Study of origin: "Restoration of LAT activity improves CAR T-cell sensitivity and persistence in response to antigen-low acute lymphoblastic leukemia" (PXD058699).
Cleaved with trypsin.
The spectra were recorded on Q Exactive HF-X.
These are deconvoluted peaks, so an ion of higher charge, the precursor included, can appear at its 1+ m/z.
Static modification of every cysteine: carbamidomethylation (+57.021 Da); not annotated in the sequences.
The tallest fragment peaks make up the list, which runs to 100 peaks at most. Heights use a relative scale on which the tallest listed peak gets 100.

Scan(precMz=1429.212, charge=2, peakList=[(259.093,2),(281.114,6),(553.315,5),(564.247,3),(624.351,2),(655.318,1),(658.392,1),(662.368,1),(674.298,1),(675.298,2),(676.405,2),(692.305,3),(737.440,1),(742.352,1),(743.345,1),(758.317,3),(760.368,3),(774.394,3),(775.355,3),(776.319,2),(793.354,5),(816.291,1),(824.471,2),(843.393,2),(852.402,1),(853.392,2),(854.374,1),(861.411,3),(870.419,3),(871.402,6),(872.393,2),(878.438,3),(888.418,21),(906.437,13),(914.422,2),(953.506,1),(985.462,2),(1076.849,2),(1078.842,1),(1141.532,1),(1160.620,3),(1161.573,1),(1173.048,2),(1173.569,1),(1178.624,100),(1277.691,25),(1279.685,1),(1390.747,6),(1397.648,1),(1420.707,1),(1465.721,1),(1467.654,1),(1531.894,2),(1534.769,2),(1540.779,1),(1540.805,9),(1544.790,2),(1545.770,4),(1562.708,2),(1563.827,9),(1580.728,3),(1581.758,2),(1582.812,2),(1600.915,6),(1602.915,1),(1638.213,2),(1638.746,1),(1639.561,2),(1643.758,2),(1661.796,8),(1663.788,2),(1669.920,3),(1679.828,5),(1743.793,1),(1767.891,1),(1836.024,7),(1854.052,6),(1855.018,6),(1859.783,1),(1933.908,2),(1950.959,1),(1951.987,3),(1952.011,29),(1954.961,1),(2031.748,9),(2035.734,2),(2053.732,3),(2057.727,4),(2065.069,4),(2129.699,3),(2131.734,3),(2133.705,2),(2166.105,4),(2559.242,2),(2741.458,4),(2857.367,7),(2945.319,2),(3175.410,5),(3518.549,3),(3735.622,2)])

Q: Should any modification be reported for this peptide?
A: Yes, this peptide carries phosphorylation on S11 and a SILAC label on K26.

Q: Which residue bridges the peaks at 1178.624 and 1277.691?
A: For a gap of 99.067, the match is valine (V), with residue mass 99.068.

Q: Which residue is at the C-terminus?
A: K = lysine.

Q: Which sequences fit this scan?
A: {"SSQNFQTLPSS(ph)PLLVPQESLASSEVK(+4)": "95%", "SSQNFQTLPS(ph)SPLLVPQESLASSEVK(+4)": "5%"}

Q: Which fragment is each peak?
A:
553.315,y5
624.351,y6
737.440,y7
824.471,y8
953.506,y9
1178.624,y11
1277.691,y12
1390.747,y13
1600.915,y15
1767.891,y16
1951.987,y18
2065.069,y19
2166.105,y20
564.247,b5
692.305,b6
793.354,b7
906.437,b8
1467.654,b13
1580.728,b14
1679.828,b15
1160.620,y11-H2O
1161.573,y11-NH3
1669.920,y16-H3PO4
1854.052,y18-H3PO4
674.298,b6-H2O
776.319,b7-NH3
888.418,b8-H2O
985.462,b9-H2O
1562.708,b14-H2O
1661.796,b15-H2O
878.438,a8
1420.707,prec-NH3(2+)

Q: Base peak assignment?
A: The peak at m/z 1178.624 is assigned to y11, which represents the last 11 residues (PQESLASSEVK), charge 1+.